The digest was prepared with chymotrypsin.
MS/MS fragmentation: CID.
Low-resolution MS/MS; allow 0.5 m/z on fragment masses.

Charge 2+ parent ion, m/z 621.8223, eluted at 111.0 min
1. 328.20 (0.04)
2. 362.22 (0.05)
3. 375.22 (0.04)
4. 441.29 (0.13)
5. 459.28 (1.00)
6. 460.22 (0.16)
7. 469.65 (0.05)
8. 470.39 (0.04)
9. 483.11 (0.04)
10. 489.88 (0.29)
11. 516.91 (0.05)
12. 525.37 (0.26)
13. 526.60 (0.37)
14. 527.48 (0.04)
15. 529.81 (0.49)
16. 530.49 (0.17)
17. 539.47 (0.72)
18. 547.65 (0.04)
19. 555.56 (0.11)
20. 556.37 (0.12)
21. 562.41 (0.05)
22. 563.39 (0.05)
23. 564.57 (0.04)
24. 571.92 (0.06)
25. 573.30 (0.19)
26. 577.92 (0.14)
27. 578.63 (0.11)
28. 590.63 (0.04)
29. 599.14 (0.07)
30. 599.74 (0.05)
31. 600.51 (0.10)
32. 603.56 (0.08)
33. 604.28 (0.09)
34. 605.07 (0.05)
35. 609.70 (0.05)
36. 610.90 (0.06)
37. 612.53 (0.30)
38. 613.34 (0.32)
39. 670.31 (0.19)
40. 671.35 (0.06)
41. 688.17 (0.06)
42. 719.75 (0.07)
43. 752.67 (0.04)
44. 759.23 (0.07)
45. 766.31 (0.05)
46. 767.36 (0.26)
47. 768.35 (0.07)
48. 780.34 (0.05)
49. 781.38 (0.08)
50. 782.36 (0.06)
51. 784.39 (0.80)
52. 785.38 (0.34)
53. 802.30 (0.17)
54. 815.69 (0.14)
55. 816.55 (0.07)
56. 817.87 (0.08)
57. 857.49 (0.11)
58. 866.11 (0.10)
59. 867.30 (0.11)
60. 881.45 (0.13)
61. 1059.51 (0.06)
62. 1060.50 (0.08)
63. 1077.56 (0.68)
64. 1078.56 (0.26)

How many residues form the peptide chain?
Residue count: 11.

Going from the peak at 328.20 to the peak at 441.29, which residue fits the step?
A residue mass of 113.08, that of leucine or isoleucine (L/I), matches the observed gap of 113.09.

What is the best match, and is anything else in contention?
VLDINDNPPVF - 99%

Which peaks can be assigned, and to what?
362.22 (y3), 459.28 (y4), 573.30 (y5), 802.30 (y7), 328.20 (b3), 441.29 (b4), 670.31 (b6), 784.39 (b7), 881.45 (b8), 1077.56 (b10), 556.37 (y5-NH3), 766.31 (b7-H2O), 767.36 (b7-NH3), 1059.51 (b10-H2O), 1060.50 (b10-NH3), 612.53 (parent-H2O^2), 460.22 (y4+i), 768.35 (b7-NH3+i), 785.38 (b7+i), 1078.56 (b10+i)

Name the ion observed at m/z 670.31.
The ion b6 gives the peak at m/z 670.31; it corresponds to the first 6 residues (VLDIND), charge 1+.